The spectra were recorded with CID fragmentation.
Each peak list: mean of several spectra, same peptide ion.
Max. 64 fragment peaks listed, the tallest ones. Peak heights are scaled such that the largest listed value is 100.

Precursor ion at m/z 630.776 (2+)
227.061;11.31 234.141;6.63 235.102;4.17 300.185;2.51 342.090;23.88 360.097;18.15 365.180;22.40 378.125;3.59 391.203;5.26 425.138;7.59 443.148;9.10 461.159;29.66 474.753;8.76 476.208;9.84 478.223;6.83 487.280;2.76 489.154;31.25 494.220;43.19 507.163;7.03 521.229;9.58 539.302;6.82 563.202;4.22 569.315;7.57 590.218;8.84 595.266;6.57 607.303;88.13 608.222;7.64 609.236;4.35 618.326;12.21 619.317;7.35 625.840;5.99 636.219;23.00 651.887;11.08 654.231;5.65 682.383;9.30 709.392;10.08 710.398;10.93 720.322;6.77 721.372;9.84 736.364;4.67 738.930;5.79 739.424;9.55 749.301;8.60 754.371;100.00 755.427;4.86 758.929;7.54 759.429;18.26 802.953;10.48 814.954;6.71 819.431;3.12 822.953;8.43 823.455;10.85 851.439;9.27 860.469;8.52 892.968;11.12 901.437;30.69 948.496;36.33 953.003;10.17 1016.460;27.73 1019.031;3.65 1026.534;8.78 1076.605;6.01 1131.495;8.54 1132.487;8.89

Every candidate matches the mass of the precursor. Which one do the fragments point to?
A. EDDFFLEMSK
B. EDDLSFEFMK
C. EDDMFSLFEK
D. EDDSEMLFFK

Option A. Count the b and y ions that match: 11 for A, 4 for B, 4 for C and 4 for D.

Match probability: 0.99
Ion assignments: 227.061 b2-H2O, 234.141 y2, 342.090 b3-H2O, 360.097 b3, 365.180 y3, 378.125 int DDF, 476.208 y4-H2O, 489.154 b4-H2O, 494.220 y4, 507.163 b4, 521.229 int FLEM, 607.303 y5, 636.219 b5-H2O, 654.231 b5, 736.364 y6-H2O, 749.301 b6-H2O, 754.371 y6, 901.437 y7, 1016.460 y8, 1131.495 y9, 1132.487 y9 13C